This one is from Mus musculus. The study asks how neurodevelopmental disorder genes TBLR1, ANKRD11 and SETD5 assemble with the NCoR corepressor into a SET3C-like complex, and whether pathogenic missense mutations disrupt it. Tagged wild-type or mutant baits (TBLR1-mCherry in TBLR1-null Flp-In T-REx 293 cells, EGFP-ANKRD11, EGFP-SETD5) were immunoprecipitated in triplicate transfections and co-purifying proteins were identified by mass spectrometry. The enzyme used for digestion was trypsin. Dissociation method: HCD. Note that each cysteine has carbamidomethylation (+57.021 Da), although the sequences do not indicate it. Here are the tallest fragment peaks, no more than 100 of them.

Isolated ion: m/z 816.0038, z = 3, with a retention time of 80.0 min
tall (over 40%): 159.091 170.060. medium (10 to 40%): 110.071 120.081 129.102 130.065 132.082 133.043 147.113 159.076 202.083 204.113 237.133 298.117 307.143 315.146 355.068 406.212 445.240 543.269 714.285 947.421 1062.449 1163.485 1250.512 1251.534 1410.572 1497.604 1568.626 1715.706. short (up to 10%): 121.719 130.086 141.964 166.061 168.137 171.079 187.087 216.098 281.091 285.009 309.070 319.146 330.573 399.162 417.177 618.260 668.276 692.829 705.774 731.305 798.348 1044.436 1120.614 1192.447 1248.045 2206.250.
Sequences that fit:
1. WQSNNTFASCSTDMCIHVCK	confident, 99%
Modifications: only the fixed ones | Monoisotopic mass: 2444.9970 Da | Error: -3.0 ppm | Explained intensity: 66% | Cleavages seen: 13 of 19 | Organism: Mus musculus | Peptide ends: one end was not made by the enzyme | Residues the ladder does not order: W1-Q2, S3-T6, M14-I16
Fragment matches:
- imm(H), 110.071
- imm(F), 120.081
- y(1)-H2O, 129.102
- y(1)-NH3, 130.086
- imm(C(cam)), 133.043
- y(1), 147.113
- AS internal, 159.076
- imm(W), 159.091
- SN internal, 202.083
- QS internal, 216.098
- HV internal, 237.133
- b(2)-NH3, 298.117
- y(2), 307.143
- b(2), 315.146
- y(3), 406.212
- y(4), 543.269
- y(11)^2, 705.774
- b(6)-NH3, 714.285
- b(6), 731.305
- y(7), 947.421
- y(8)-H2O, 1044.436
- y(8), 1062.449
- y(9), 1163.485
- y(10), 1250.512
- y(11), 1410.572
- y(12), 1497.604
- y(13), 1568.626
- y(14), 1715.706